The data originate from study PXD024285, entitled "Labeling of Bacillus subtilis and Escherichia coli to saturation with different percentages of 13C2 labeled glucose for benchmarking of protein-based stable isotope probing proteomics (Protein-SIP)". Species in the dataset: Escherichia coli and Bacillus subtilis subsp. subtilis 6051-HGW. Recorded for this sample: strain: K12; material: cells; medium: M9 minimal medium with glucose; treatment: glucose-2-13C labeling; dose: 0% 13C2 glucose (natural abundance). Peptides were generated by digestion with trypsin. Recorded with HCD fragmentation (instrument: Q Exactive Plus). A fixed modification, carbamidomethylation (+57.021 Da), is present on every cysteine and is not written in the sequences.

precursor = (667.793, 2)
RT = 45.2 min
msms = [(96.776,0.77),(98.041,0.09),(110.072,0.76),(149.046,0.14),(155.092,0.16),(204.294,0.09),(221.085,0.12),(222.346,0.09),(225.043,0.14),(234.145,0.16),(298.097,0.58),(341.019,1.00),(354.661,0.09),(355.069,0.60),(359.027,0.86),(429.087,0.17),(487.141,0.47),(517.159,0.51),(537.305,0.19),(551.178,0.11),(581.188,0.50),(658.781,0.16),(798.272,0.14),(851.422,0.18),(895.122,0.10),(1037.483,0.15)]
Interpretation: HCADAGAN[Deamidated]GFVSK
Assignment confidence: moderate
Not ruled out: none
Neutral mass: 1333.571 Da
Explained peaks: 110.072 imm(H) | 298.097 b2 | 537.305 y5 | 851.422 y9 | 658.781 precursor-H2O(2+) | 234.145 y2 | 1037.483 y11 | 798.272 b8